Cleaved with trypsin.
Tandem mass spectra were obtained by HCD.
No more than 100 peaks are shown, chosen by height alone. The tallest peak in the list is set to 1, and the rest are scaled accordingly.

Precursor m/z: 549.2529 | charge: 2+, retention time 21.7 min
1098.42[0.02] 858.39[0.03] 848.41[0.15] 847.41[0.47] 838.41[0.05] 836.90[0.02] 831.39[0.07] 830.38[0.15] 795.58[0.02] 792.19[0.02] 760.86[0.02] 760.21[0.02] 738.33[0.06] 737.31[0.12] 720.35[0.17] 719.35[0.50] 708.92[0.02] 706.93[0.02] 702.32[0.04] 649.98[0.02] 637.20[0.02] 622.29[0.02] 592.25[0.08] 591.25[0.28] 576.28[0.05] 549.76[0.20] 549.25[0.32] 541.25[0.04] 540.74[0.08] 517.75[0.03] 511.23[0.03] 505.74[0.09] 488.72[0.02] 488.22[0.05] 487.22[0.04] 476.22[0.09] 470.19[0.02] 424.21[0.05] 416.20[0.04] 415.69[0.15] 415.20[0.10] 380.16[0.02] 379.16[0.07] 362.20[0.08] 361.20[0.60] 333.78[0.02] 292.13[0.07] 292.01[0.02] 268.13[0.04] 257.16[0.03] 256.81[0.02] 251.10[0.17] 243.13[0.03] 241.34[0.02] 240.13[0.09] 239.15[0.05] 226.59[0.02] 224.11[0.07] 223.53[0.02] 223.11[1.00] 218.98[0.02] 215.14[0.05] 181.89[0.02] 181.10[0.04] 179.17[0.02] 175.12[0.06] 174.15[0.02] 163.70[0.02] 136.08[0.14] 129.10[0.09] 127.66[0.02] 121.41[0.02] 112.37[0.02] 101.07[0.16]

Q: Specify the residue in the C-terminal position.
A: Arginine (R)

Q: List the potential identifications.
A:
#1 SYQKN(deam)DWR [0.99]

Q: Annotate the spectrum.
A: a2 (223.11) | y2 (361.20) | y5 (719.35) | y6 (847.41) | precursor++ (549.25) | y4 (591.25) | precursor++ iso1 (549.76) | y5 iso1 (720.35) | b2 (251.10) | Imm-Q (101.07) | y6-NH3 (830.38) | y6 iso1 (848.41) | y6-NH3++ (415.69) | Imm-Y (136.08) | b6 (737.31) | y6-H2O++ (415.20) | y7++ (505.74) | y3 (476.22) | precursor-NH3++ (540.74) | y2 iso1 (362.20) | y4 iso1 (592.25) | int. YQ (292.13) | a2 iso1 (224.11) | b3 (379.16) | y1 (175.12) | y6++ (424.21) | y5-NH3 (702.32) | precursor-NH3++ iso1 (541.25) | y6-NH3++ iso1 (416.20) | int. QKN(deam)D (487.22) | int. QK (257.16) | b5 (622.29) | b3 iso1 (380.16)

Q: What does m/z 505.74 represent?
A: m/z 505.74 represents y7++, namely the last 7 residues (YQKNDWR), charge 2+.

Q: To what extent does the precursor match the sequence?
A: The error is -2.3 ppm, given a calculated m/z of 549.2542.

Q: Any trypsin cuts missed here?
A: Missed cleavage count: 1; located after K4.

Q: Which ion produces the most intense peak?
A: m/z 223.11: a2, the first 2 residues (SY), charge 1+, minus CO.